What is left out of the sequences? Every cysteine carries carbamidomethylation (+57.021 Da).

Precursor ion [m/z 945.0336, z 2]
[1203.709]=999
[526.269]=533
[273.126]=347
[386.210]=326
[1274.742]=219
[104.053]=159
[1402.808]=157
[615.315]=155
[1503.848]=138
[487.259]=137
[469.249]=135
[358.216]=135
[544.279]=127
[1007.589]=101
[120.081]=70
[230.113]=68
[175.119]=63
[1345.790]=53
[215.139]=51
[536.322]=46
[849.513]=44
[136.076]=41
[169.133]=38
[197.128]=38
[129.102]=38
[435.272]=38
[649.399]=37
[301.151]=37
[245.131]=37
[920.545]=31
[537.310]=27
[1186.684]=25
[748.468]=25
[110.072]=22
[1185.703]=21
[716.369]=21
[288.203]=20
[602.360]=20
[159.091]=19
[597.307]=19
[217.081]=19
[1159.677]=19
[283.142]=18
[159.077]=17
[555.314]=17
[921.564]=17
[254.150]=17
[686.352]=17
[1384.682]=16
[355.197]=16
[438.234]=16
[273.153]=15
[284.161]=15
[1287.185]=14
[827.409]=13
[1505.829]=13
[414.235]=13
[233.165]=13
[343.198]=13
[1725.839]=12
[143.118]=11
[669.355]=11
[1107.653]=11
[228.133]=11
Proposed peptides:
1. [Formyl]-LMITGAAPVSATVLTFLR | very likely
Precursor error: +1.8 ppm
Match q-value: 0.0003
Protein match: Long-chain-fatty-acid--CoA ligase 1 (Acsl1, P41216)
Residues: 431-448
Species: Mus musculus
Measured neutral mass: 1888.053 Da
Ions assigned:
1203.71  y11
526.27  b5-H2O
273.13  b2
386.21  b3
1274.74  y12
104.05  Imm-M
1402.81  y14
615.32  b6
1503.85  y15
487.26  b4
469.25  b4-H2O
358.22  a3
544.28  b5
1007.59  y9
120.08  Imm-F
230.11  int. TGA
175.12  y1
1345.79  y13
215.14  int. IT
536.32  y4
849.51  y7
169.13  int. PV-CO
197.13  int. PV
435.27  y3
649.40  y5
301.15  int. TGAA
245.13  a2
920.55  y8
1186.68  y11-NH3
748.47  y6
1185.70  y11-H2O
288.20  y2
602.36  y11 2+
597.31  b6-H2O
159.08  int. TG
555.31  int. PVSATV
686.35  b7
355.20  int. APVS
284.16  int. PVS
343.20  int. ITGA

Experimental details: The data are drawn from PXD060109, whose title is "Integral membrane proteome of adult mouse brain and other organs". The sample analysed here came from Mus musculus. Recorded for this sample: genotype: wild type; material: heart; extract: integral membrane fraction (carbonate-extracted); time: adult. Cleavage enzyme: trypsin.